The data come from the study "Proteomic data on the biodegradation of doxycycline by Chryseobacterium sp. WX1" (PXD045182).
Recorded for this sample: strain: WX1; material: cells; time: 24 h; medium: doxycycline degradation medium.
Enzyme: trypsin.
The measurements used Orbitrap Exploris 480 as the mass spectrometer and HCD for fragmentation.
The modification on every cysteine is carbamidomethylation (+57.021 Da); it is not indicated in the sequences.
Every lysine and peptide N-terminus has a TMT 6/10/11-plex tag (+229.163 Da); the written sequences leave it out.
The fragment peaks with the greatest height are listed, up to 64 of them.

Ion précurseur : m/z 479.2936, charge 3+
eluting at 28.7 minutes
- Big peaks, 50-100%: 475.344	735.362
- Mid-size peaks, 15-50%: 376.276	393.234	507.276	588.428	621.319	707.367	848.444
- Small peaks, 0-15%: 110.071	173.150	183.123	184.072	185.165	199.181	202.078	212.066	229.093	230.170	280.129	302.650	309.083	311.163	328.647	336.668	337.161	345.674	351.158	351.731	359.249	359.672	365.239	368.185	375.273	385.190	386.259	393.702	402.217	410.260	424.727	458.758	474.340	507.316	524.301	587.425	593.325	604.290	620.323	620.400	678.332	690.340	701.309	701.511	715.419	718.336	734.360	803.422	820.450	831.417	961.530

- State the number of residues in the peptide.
  8 residues in total.

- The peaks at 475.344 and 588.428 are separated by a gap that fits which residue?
  The match is leucine or isoleucine (L/I): gap 113.084, residue mass 113.084.

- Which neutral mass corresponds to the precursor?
  1434.859 Da, obtained as 3 × (m/z − 1.00728).

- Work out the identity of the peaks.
  229.09: int(NN)
230.17: whole tag
359.25: y(1)-NH3
365.24: a(1)
376.28: y(1)
393.23: b(1)
475.34: y(2)
507.28: b(2)
588.43: y(3)
593.33: a(3)
604.29: b(3)-NH3
621.32: b(3)
701.51: y(4)
707.37: a(4)
718.34: b(4)-NH3
735.36: b(4)
820.45: a(5)
831.42: b(5)-NH3
848.44: b(5)
961.53: b(6)

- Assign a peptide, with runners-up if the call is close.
  YNNNLIVK [99%]

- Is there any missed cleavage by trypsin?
  No, none.